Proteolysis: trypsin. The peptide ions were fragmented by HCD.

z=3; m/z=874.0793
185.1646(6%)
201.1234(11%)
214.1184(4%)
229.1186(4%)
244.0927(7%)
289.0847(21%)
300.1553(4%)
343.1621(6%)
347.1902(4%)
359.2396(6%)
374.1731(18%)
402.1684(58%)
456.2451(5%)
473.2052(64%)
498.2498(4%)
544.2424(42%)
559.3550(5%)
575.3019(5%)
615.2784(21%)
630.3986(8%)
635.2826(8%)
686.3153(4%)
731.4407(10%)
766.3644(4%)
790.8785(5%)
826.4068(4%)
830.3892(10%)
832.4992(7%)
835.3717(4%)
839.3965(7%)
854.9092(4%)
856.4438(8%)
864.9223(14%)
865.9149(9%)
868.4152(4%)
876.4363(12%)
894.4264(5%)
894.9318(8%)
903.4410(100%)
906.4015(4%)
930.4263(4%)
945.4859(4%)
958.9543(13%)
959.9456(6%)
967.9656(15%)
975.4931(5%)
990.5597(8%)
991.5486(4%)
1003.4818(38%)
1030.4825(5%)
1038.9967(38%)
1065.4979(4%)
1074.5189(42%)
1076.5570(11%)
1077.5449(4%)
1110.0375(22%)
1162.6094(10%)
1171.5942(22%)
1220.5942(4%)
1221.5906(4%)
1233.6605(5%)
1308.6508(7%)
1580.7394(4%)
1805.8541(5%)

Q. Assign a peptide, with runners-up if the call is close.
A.
1. (ac)-MDLAAAAEPGAGSQHPEVRDEVAEK | 99%

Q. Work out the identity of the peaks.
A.
ion	m/z
DL-CO internal	201.1234
AAA internal	214.1184
DL internal	229.1186
b2	289.0847
DLA internal	300.1553
AAAE internal	343.1621
y3	347.1902
a3	374.1731
b3	402.1684
b4	473.2052
b5	544.2424
y5	575.3019
b6	615.2784
b7	686.3153
y14^2	790.8785
y15^2	826.4068
y16^2	854.9092
parent-NH3^3	868.4152
y17-H2O^2	894.4264
y17-NH3^2	894.9318
y17^2	903.4410
y8	945.4859
y18-H2O^2	958.9543
y18^2	967.9656
y19^2	1003.4818
y20-NH3^2	1030.4825
y20^2	1038.9967
y21-H2O^2	1065.4979
y21^2	1074.5189
y22^2	1110.0375
y10	1171.5942
y11	1308.6508
y17	1805.8541

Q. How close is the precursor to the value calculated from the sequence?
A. The error is -2.8 ppm relative to the theoretical m/z of 874.0818.

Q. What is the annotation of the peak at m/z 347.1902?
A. The peak at m/z 347.1902 comes from y3, that is, the last 3 residues (AEK), charge 1+.

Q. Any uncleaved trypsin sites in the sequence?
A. Number missed: 1, directly after R19.